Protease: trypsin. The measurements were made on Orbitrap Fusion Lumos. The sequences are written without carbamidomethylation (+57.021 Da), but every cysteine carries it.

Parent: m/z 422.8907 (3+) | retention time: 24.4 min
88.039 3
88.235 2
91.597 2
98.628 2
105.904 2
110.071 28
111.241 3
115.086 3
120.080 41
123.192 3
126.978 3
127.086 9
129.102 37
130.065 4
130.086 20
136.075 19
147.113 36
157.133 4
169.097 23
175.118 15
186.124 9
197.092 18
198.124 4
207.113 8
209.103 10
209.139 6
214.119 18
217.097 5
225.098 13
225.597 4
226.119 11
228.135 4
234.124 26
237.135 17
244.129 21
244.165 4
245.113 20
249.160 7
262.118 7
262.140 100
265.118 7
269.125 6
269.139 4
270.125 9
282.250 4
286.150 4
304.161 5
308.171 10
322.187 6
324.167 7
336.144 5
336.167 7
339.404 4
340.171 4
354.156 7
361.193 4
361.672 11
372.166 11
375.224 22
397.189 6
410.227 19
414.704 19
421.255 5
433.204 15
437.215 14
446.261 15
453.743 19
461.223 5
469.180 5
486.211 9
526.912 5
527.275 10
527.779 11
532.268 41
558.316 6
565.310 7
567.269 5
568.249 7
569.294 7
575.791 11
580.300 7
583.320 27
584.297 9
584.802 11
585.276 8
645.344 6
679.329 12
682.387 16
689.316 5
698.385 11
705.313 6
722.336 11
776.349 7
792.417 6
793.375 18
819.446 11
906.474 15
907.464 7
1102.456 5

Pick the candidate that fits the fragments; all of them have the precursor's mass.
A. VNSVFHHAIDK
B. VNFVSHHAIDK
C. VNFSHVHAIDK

VNFSHVHAIDK, option C. Count the b and y ions that match: 8 for A, 11 for B and 14 for C.

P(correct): 0.99
Interpreted peaks: 262.140 y2 | 120.080 F immonium | 129.102 y1-H2O | 147.113 y1 | 110.071 H immonium | 583.320 y5 | 234.124 int NF-CO | 375.224 y3 | 244.129 y2-H2O | 245.113 y2-NH3 | 130.086 y1-NH3 | 453.743 y8^2 | 410.227 y7^2 | 214.119 b2 | 197.092 b2-NH3 | 237.135 int HV | 682.387 y6 | 446.261 y4 | 906.474 y8 | 437.215 int HAID | 225.098 int SH | 372.166 int FSH | 575.791 y10-NH3^2 | 584.802 y10^2 iso1 | 819.446 y7 | 527.779 y9^2 iso1 | 308.171 int VHA | 209.103 int HA | 527.275 y9^2 | 486.211 int NFSH | 186.124 a2 | 584.297 y10^2 | 585.276 b5 | 262.118 int NF | 324.167 int SHV | 568.249 b5-NH3 | 354.156 int FSH-H2O | 565.310 y5-H2O | 209.139 int HV-CO | 322.187 int HAI | 461.223 int SHVH | 421.255 int VHAI | 567.269 b5-H2O | 88.039 D immonium